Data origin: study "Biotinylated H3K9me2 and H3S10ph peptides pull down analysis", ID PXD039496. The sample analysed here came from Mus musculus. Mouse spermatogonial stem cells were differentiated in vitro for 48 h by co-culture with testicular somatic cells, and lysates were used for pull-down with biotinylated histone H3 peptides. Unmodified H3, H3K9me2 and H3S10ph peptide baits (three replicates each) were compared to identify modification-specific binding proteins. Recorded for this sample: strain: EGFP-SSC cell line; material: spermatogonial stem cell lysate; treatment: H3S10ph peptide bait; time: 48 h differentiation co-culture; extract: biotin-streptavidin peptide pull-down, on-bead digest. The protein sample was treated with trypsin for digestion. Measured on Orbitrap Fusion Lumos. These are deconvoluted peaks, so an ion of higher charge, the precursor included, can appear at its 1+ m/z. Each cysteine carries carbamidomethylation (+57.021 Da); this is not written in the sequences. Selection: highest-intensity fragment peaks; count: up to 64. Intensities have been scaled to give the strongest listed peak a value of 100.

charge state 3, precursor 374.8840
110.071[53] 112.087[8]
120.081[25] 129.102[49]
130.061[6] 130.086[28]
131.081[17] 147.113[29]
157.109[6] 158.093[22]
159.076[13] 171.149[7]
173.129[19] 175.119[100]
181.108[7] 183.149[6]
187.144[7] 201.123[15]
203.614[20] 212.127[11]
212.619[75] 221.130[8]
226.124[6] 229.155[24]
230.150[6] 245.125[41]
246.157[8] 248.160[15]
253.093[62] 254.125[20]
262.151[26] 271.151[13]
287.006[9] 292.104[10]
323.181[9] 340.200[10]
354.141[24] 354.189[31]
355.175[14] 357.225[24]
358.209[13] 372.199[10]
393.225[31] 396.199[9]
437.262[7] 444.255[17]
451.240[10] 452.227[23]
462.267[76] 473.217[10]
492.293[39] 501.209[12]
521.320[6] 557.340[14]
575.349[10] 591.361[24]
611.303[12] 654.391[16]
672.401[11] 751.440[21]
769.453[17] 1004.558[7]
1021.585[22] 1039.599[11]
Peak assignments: 175.119 is y(1), 262.151 is y(2), 462.267 is y(4), 575.349 is y(5), 672.401 is y(6), 769.453 is y(7), 1039.599 is y(9), 354.189 is b(3), 451.240 is b(4), 226.124 is b(4)^2+, 157.109 is y(1)-18, 158.093 is y(1)-17, 245.125 is y(2)-17, 357.225 is y(3)-18, 358.209 is y(3)-17, 444.255 is y(4)-18, 557.340 is y(5)-18, 654.391 is y(6)-18, 751.440 is y(7)-18, 1021.585 is y(9)-18, 112.087 is immonium R-17
Top candidate: T(-h2o)NRPPLSLSR - fair, 70%; alternatively another sequence or form - speculative, 30%
Observed mass: 1121.630 Da